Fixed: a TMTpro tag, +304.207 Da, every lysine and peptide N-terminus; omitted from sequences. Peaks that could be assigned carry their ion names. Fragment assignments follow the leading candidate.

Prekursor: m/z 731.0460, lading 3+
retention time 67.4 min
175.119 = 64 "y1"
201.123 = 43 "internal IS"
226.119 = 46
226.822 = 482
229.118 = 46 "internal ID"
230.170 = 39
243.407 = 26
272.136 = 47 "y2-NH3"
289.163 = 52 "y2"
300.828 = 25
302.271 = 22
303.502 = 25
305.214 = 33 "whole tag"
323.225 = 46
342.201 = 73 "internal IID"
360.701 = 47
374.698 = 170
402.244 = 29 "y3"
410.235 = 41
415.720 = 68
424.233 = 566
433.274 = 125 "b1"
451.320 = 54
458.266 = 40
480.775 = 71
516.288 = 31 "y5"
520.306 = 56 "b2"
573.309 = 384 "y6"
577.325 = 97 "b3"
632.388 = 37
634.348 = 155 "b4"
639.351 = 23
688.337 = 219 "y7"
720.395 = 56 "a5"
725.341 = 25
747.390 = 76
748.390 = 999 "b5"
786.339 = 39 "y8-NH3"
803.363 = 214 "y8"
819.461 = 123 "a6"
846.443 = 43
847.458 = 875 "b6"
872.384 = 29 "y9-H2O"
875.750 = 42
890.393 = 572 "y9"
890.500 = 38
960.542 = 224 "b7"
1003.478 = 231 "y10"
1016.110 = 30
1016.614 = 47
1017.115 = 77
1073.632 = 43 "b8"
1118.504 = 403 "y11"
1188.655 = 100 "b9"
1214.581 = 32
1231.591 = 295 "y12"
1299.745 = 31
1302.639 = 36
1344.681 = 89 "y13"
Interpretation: QSGGNVIIDISDDGGGINR [0.99]
Mods: only the fixed ones; Elemental formula: C84[13C]7H152N26[15N]2O34; Calculated monoisotopic mass: 2190.1201 Da; Precursor error: -1.8 ppm; Bonds covered: 17 of 18; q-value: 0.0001; Organism: Bdellovibrio bacteriovorus; Order not shown by the fragments: none

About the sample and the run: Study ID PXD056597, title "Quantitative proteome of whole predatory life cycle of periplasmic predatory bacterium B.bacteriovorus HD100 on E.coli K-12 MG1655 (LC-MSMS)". Sample species: Bdellovibrio bacteriovorus HD100. Enzyme used for proteolysis: trypsin. Spectra from Orbitrap Fusion Lumos.